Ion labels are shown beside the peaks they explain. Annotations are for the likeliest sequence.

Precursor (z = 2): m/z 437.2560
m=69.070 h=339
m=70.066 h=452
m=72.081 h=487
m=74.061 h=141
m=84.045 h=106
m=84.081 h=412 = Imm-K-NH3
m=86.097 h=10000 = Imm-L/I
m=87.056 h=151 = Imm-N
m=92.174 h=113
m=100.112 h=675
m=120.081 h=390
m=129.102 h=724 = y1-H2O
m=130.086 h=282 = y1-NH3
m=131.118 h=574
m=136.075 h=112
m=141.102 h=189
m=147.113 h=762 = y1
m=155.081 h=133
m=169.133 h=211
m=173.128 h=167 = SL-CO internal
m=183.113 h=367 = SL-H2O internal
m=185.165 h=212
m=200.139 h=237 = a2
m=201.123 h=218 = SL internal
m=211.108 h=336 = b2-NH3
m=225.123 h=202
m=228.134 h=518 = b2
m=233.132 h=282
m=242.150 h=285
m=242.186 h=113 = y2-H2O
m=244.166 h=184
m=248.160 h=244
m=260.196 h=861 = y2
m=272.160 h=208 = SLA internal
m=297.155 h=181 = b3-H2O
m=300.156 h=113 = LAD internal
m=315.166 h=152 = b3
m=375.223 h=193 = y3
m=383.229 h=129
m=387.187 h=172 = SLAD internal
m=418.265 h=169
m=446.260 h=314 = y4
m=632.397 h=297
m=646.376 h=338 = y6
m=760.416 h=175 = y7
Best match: INSLADLK
Assignment confidence: almost certain
Next best: nothing close
PTMs: none | Error: +0.8 ppm | Matched intensity: 74% | Neutral mass: 872.497 Da

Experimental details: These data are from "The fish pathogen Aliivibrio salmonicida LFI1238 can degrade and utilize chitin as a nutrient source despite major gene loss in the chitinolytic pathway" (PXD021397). Derived from Aliivibrio salmonicida LFI1238. Conditions of this sample: strain: LFI1238; medium: minimal medium with 1% beta-chitin as sole carbon source; time: mid-exponential phase. The digestion used trypsin. Instrument: Q Exactive, HCD.